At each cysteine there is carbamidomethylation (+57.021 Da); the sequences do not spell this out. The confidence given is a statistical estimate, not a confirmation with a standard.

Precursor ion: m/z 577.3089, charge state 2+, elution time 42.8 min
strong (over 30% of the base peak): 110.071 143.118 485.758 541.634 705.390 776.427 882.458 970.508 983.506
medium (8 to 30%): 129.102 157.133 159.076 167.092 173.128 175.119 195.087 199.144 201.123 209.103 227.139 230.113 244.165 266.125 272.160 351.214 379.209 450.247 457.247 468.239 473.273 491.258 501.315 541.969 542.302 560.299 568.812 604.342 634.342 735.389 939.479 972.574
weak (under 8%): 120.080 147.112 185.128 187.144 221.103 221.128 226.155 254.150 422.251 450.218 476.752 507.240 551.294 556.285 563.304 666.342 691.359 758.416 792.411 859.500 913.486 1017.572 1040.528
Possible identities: not identified
Measured neutral mass: 1152.603 Da

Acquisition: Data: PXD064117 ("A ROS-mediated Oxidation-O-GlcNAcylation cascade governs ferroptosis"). The sample originates from Homo sapiens. Experimental condition: material: immunoprecipitated FOXK2 protein; extract: FOXK2 immunoprecipitation, S-Trap digest. The protease here was trypsin. MS instrument: Orbitrap Fusion Lumos | fragmentation: HCD.